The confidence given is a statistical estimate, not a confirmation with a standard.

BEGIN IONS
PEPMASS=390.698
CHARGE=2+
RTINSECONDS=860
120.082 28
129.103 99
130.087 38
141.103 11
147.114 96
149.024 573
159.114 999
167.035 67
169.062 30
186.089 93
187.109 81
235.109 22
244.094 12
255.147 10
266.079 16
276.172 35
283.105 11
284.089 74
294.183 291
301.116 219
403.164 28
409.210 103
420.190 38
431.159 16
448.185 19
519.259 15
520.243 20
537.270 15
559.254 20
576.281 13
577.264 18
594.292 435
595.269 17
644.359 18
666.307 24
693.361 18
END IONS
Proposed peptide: SVGQDFK
Est. probability: 99%
PTMs: none; Intensity explained: 73%; Bonds covered: 6 of 6; Protein: DNA-binding protein HU-alpha (hup, Q1Q4Q2); Residues: 80-86; Taxon: Kuenenia stuttgartiensis; Neutral mass: 779.381 Da; Termini: one end was not made by the enzyme; Order taken from the database: none
Peak assignments:
120.082 imm(F)
129.103 y1-H2O
130.087 y1-NH3
147.114 y1
159.114 a2
186.089 int. GQ
187.109 b2
244.094 int. QD
276.172 y2-H2O
294.183 y2
301.116 int. GQD
409.210 y3
448.185 int. GQDF
519.259 y4-H2O
520.243 y4-NH3
537.270 y4
576.281 y5-H2O
577.264 y5-NH3
594.292 y5
693.361 y6

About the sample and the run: The sample comes from Candidatus Kuenenia stuttgartensis. Sample conditions: run type: fraction series; strain: CSTR1; material: cell extract; extract: size exclusion fraction F3 (0.5 mL); fraction: F3. Proteins were subjected to digestion with trypsin. Precursors were fragmented using HCD; instrument: Orbitrap Fusion.